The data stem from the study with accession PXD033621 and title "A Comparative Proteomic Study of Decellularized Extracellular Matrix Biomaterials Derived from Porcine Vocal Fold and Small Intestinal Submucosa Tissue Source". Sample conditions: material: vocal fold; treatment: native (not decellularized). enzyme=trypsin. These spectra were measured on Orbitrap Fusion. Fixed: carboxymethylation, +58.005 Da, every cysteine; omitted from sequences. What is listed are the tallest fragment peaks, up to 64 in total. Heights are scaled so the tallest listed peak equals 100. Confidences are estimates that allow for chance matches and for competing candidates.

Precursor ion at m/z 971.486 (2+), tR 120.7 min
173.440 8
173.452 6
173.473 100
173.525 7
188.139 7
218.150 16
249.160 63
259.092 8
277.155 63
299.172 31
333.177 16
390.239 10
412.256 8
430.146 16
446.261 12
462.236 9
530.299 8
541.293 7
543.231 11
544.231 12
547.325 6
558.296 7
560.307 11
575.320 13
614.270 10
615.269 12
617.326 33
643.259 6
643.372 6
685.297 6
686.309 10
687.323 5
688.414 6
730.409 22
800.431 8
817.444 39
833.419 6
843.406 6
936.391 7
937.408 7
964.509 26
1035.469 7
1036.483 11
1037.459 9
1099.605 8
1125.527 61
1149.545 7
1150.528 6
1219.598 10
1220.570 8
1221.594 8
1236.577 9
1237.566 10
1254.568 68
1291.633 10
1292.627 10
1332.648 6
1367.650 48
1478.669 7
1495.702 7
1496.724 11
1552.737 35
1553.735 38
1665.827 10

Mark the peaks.
1254.568 y11, 249.160 a2, 277.155 b2, 1125.527 b9, 1367.650 y12, 817.444 b7, 1553.735 y14 isotope, 1552.737 y14, 617.326 y6, 299.172 int. LGQ, 964.509 y9, 730.409 y7, 333.177 y3, 218.150 y2, 575.320 b5, 446.261 y4, 1496.724 b13, 560.307 y5, 1665.827 y15, 390.239 b3, 462.236 int. YLGQ, 412.256 int. LGQL, 1478.669 y13-NH3, 558.296 b5-NH3, 1495.702 y13, 547.325 a5, 833.419 y15++

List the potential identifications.
IYLGQLECFSLGNLDAK (99%)

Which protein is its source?
GDP-mannose 4,6 dehydratase (GMDS, A0A4X1SRH9), residues 230 to 246 (shared; other genes: 4).

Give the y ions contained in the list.
y2, y3, y4, y5, y6, y7, y9, y11, y12, y13, y14 and y15.